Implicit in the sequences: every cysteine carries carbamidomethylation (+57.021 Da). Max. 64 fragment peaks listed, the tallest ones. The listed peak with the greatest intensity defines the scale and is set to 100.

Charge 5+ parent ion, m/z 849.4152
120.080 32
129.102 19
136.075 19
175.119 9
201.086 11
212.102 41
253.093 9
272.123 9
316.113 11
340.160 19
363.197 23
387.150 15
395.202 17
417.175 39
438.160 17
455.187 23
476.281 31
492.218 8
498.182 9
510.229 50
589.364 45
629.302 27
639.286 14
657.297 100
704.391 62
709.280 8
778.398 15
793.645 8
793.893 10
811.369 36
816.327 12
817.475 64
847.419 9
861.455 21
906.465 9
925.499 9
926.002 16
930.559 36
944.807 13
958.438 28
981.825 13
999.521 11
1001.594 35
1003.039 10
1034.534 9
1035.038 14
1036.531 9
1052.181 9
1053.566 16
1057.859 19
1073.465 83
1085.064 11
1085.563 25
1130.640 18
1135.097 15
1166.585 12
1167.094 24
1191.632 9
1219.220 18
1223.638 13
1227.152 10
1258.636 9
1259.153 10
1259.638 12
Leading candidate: GSIHDFPGFDPNQDAEALYTAM(ox)KGFGSDKEAILDIITSR - very high, 99%
Modified residues: oxidation on M22; Formula: C187H284N48O63S; Calculated mass: 4242.0216 Da; Error: +4.3 ppm; Intensity explained: 77%; From protein: Annexin A6 (ANXA6, P08133); Protein positions: 12-50; Taxon: Homo sapiens; Precursor neutral mass: 4242.040 Da
Identified fragments:
* 657.30 = b6+
* 1073.47 = b10+
* 817.48 = y7+
* 704.39 = y6+
* 510.23 = b5+
* 589.36 = y5+
* 212.10 = PN internal
* 417.18 = DFPG internal
* 930.56 = y8+
* 811.37 = b8+
* 1001.59 = y9+
* 120.08 = imm F
* 476.28 = y4+
* 958.44 = b9+
* 629.30 = a6+
* 1085.56 = y20++ 13C
* 1167.09 = y21++ 13C
* 363.20 = y3+
* 455.19 = DPNQ internal
* 861.46 = y16++
* 340.16 = PNQ internal
* 136.08 = imm Y
* 1130.64 = y10+
* 395.20 = b4+
* 926.00 = y17++ 13C
* 387.15 = DAEA internal
* 1035.04 = y19++ 13C
* 639.29 = b6-H2O+
* 1166.59 = y21++
* 316.11 = DAE internal
* 1085.06 = y20++
* 201.09 = AE internal
* 253.09 = HD internal
* 925.50 = y17++
* 1034.53 = y19++
* 175.12 = y1+
* 272.12 = AEA internal
* 492.22 = b5-H2O+

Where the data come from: The material is from Homo sapiens. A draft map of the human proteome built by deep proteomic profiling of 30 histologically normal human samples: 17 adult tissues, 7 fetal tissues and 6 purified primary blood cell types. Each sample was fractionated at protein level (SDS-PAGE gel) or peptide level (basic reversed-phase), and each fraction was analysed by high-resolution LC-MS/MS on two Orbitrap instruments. Sample details: clinical group: histologically normal; time: fetal; material: testis; extract: basic reversed-phase peptide fractionation; method: basic reversed-phase fractionation, LTQ Orbitrap Elite; fraction: 14. Digestion: trypsin. Fragment ions were generated by HCD.